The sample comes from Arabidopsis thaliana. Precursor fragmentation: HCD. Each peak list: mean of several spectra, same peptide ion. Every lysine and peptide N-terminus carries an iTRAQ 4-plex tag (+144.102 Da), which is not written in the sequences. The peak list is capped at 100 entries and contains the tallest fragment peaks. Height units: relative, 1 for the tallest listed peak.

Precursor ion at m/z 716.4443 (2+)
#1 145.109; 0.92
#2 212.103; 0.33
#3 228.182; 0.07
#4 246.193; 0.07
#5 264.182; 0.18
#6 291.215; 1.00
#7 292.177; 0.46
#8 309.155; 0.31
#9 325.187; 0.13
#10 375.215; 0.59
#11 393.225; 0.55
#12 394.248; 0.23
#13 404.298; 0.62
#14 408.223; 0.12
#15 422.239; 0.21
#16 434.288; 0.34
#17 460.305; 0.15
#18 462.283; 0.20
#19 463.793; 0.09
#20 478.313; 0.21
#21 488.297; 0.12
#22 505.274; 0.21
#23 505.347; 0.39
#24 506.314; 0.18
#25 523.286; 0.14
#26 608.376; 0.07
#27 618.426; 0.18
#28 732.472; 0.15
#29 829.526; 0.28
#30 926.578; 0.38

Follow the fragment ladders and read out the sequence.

The neutral mass calculated from the precursor m/z 716.4443 and charge 2+ is 1430.874 Da.

y ions: C-terminus first, starting mass water plus a proton (19.018):
y1 291.215: +272.197 = K(+144.10)
y2 404.298: +113.083 = L/I
y3 505.347: +101.049 = T
y4 618.426: +113.079 = L/I
y5 732.472: +114.046 = N
y6 829.526: +97.054 = P
y7 926.578: +97.052 = P
From the last y ion up to MH+: 505.30 = residues left unassigned

Here is the b series, read from the N-terminus and starting from a proton (1.007):
b1 292.177: +291.170 = F with the terminal +144.10
b2 393.225: +101.048 = T
b3 506.314: +113.089 = L/I

Spectrum assigned to FTLPPNLTLK (calc. 1430.874 Da). Note that the steps do not separate L from I.

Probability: 0.99
Fragment matches: 145.109 tag ion, 212.103 int PN, 264.182 a1, 291.215 y1, 292.177 b1, 309.155 int PPN, 325.187 int PNL, 375.215 b2-H2O, 393.225 b2, 404.298 y2, 422.239 int LPPN, 463.793 y7++, 478.313 a3, 488.297 b3-H2O, 505.347 y3, 506.314 b3, 523.286 int PPNLT, 618.426 y4, 732.472 y5, 829.526 y6, 926.578 y7